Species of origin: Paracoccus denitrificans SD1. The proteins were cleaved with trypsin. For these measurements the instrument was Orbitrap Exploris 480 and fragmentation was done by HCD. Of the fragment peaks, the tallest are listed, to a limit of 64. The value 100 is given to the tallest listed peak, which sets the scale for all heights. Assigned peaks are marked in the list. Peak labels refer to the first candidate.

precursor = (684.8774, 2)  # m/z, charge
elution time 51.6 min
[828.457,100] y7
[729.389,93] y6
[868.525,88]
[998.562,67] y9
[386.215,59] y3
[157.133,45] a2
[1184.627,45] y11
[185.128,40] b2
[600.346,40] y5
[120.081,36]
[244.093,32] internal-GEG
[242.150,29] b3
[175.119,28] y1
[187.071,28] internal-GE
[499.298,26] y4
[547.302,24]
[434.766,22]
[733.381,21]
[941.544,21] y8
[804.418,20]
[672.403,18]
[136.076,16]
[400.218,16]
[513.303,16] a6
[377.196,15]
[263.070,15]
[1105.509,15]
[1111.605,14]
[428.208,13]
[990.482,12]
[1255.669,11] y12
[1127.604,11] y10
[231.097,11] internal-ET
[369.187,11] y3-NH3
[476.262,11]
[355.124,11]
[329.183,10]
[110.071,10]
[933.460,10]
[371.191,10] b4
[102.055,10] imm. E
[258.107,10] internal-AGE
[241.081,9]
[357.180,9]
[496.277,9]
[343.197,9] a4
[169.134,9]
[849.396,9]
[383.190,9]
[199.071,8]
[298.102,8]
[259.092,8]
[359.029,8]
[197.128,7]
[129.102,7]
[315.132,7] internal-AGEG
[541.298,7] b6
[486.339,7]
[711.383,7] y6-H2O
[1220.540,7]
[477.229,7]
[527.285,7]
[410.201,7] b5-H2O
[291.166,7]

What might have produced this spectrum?
1. LAGEGLVETLPNR 99%
Likely interfering peptide: M(+15.99)DDGEAWAVAMR, charge 2, m/z 684.29; its peaks: b2 263.07, y3 377.20, y4 476.26, y5 547.30, y6 733.38, y7 804.42, y8 933.46, y9 990.48, y10 1105.51, y11 1220.54